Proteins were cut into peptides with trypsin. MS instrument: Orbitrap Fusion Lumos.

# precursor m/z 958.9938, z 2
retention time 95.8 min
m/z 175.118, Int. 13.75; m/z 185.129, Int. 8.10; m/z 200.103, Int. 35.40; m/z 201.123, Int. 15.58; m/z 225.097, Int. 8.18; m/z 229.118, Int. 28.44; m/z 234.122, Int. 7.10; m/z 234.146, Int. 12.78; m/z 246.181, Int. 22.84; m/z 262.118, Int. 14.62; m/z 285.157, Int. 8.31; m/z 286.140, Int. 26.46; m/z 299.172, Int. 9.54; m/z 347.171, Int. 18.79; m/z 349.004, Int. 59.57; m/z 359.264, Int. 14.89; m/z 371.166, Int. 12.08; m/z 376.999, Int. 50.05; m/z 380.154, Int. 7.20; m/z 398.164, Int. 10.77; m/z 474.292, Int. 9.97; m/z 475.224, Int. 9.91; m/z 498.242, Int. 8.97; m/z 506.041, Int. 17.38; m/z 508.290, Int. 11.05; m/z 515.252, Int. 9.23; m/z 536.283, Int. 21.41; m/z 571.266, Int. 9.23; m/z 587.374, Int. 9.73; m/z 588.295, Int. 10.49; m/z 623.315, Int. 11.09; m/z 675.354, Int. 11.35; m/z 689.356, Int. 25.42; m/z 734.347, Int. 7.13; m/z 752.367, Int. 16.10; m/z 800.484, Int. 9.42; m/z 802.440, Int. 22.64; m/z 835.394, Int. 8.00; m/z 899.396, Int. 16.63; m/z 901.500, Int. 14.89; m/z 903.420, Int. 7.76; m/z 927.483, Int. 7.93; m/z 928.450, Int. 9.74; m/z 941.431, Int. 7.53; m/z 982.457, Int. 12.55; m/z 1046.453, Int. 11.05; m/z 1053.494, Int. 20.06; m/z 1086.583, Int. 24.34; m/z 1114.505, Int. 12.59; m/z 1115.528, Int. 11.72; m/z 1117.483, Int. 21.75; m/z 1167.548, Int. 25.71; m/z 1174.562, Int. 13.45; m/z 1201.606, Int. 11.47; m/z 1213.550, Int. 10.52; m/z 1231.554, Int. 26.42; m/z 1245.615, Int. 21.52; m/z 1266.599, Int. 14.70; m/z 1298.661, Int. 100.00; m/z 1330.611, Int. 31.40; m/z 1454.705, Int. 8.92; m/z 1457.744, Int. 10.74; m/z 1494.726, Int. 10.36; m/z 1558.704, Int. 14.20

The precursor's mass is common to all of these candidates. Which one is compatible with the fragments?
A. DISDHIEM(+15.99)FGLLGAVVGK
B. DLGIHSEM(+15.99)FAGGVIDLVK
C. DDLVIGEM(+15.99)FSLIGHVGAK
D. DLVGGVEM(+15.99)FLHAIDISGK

Answer B: DLGIHSEM(+15.99)FAGGVIDLVK. Match counts for b and y ions: 1 for A, 16 for B, 0 for C and 1 for D.

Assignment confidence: 99%
Assignments: y(2) (246.181) | y(3) (359.264) | y(4) (474.292) | y(5) (587.374) | y(8) (800.484) | b(2) (229.118) | b(3) (286.140) | b(5) (536.283) | b(6) (623.315) | b(7) (752.367) | b(8) (899.396) | b(9) (1046.453) | b(10) (1117.483) | b(12) (1231.554) | b(13) (1330.611) | b(15) (1558.704) | b(7)-18 (734.347) | b(8)-64 (835.394) | b(9)-64 (982.457) | b(10)-64 (1053.494) | b(12)-64 (1167.548) | b(12)-18 (1213.550) | b(15)-64 (1494.726) | a(2) (201.123) | a(5) (508.290) | internal AGGV (285.157)